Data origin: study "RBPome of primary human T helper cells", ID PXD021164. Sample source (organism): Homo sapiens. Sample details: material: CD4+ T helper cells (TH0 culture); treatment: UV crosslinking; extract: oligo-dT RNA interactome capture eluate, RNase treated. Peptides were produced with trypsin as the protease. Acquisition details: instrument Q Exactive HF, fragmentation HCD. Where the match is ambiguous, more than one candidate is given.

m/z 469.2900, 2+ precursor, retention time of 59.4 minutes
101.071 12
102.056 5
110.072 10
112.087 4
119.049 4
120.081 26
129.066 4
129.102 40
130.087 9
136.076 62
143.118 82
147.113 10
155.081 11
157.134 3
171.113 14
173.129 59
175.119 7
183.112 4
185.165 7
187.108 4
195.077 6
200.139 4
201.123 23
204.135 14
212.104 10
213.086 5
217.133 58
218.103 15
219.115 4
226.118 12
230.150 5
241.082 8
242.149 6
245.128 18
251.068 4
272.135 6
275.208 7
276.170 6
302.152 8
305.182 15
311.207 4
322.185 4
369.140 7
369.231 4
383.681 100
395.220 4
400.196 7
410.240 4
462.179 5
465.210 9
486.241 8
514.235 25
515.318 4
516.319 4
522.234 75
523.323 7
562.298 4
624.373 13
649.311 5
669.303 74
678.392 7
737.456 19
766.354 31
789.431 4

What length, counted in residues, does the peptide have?
Its length is 8 residues.

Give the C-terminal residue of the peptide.
Residue: lysine (K).

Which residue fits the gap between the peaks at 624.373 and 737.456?
With a residue mass of 113.084, leucine or isoleucine (L/I) matches the gap of 113.083.

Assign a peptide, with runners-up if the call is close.
1) SLLTTFKK, 98%

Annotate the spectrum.
immonium F (120.08), y1-18 (129.10), y1-17 (130.09), y1 (147.11), a2 (173.13), b2-18 (183.11), b2 (201.12), y2 (275.21), y6^2+ (369.23), y4 (523.32), y5 (624.37), y6 (737.46)

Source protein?
Terminal uridylyltransferase 7 (TUT7, Q5VYS8), residues 1262 to 1269.